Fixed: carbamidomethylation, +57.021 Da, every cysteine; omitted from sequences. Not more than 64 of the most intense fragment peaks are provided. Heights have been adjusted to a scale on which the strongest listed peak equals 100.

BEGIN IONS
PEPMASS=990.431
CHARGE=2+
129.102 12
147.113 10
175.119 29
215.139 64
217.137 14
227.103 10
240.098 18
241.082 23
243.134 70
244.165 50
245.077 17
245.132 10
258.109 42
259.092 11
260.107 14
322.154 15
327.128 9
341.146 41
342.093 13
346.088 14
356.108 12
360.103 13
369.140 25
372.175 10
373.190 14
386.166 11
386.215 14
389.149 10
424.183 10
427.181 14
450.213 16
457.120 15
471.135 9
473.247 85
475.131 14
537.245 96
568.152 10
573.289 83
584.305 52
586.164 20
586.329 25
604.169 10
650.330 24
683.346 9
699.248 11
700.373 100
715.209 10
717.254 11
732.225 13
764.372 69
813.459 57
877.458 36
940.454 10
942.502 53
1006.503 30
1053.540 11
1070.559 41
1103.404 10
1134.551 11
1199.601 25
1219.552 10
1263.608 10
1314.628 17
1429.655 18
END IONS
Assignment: IEEDDDEQEINISQM[+15.9949]R
Conf.: 99%
Other contenders: none found
PTMs: oxidation on M15; Backbone bonds with an ion: 12 of 15; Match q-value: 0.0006; Neutral mass: 1978.847 Da
Peak identities:
mz,ion
700.373,y6-CH4SO
537.245,y4
473.247,y4-CH4SO
243.134,b2
764.372,y6
215.139,a2
813.459,y7-CH4SO
942.502,y8-CH4SO
1070.559,y9-CH4SO
877.458,y7
1006.503,y8
175.119,y1
1199.601,y10-CH4SO
586.329,y5-CH4SO
650.330,y5
1429.655,y12-CH4SO
1314.628,y11-CH4SO
450.213,y3
322.154,y2
475.131,int EDDD
346.088,int DDD
386.215,y3-CH4SO
342.093,int EDD-H2O
360.103,int EDD
717.254,b6
1134.551,y9
699.248,b6-H2O
372.175,b3
1263.608,y10
1103.404,b9

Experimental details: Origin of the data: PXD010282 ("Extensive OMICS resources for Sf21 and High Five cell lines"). The study's record names Spodoptera frugiperda and Trichoplusia ni. Sample conditions: strain: Sf21; material: cells; extract: tryptic peptides, high pH reversed-phase prefractionated; method: MaxQuant Andromeda peak list, HCD FTMS. The enzyme used for digestion was trypsin. Multiply charged fragments may be listed at their singly charged m/z, since the data were charge-deconvoluted.